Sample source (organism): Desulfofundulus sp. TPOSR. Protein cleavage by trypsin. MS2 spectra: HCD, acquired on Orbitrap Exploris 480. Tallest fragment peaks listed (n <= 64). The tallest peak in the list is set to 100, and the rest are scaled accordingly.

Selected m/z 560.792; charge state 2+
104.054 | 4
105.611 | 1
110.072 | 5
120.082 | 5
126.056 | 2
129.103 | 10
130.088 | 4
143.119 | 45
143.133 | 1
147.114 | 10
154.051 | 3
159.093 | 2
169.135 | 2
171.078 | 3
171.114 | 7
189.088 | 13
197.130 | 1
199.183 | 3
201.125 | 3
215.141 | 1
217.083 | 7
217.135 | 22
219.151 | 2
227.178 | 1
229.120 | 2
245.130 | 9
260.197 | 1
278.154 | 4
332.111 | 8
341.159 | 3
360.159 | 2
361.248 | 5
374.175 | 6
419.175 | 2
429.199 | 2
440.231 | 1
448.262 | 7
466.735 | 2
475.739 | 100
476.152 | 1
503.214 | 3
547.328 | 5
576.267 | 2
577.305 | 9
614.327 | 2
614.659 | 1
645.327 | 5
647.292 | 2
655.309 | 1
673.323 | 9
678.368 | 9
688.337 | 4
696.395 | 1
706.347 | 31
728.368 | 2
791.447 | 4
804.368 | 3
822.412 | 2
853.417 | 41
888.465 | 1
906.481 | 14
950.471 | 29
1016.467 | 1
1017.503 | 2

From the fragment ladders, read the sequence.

The 2+ precursor ion, m/z 560.792, has neutral mass 1119.569 Da.

y series | from C-terminus | start H2O + H+ (19.018):
y1 147.114: +128.096 = K
y2 278.154: +131.040 = M
y4 448.262: +170.108 = a gap consistent with A + V, or G + L/I
y5 577.305: +129.043 = E
y6 706.347: +129.042 = E
y7 853.417: +147.070 = F
y8 950.471: +97.054 = P
Subtract the last y ion from the whole peptide (MH+): 170.11 = a gap consistent with A + V, or G + L/I

b series, reading in from the N-terminus, initial value a proton (1.007):
b2 171.114: +170.107 = a gap consistent with A + V, or G + L/I
b 673.323: +502.209 = a gap of unknown composition

Combined: <170.107>PFEE<170.108>MK. These steps give only the mass of each gap.

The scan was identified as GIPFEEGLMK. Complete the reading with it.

The gap of 170.107 is GI, calculated 170.106.
The gap of 170.108 is GL, calculated 170.106.
Peptide mass: 1119.563 Da (calculated).

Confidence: 99%
Fragment assignments: 147.11: y1 | 278.15: y2 | 448.26: y4 | 577.31: y5 | 706.35: y6 | 853.42: y7 | 950.47: y8 | 475.74: y8²⁺ | 171.11: b2 | 673.32: b6 | 129.10: y1-H2O | 130.09: y1-NH3 | 688.34: y6-H2O | 466.74: y8-H2O²⁺ | 655.31: b6-H2O | 143.12: a2 | 645.33: a6 | 217.14: int(PF-CO) | 245.13: int(PF) | 374.18: int(PFE) | 429.20: int(EEGL) | 503.21: int(PFEE) | 104.05: immonium M | 120.08: immonium F